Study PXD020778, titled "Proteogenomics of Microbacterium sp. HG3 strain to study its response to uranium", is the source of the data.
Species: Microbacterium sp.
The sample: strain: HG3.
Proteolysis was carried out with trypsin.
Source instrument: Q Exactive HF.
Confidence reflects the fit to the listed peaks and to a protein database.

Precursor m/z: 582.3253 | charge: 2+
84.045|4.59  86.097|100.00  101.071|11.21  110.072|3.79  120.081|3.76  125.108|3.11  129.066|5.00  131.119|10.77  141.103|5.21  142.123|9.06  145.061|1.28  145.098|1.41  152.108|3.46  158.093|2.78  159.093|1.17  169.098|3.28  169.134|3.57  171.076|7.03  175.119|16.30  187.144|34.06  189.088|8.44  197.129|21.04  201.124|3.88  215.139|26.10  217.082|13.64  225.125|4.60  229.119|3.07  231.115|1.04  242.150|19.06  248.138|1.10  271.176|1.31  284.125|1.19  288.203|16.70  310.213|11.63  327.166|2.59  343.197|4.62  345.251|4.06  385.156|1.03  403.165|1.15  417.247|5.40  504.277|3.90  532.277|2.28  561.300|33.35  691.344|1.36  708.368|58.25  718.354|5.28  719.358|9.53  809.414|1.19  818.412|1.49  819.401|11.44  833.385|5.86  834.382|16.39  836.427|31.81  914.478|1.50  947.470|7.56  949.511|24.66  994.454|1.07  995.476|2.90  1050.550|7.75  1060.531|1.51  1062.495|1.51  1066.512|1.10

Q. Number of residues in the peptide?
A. The peptide is 10 residues long.

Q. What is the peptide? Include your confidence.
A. LTLQFGSELR, 99%

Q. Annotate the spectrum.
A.
ion	m/z
E-H2O immonium	84.045
L/I immonium	86.097
Q immonium	101.071
F immonium	120.081
internal-GS	145.061
y1-NH3	158.093
y1	175.119
a2	187.144
internal-SE-CO	189.088
b2-H2O	197.129
b2	215.139
internal-SE	217.082
internal-LQ	242.150
y2-NH3	271.176
y2	288.203
b3-H2O	310.213
internal-TLQ	343.197
y3	417.247
y4	504.277
y5	561.300
y6-NH3	691.344
y6	708.368
y7-H2O	818.412
y7-NH3	819.401
y7	836.427
y8	949.511
y9	1050.550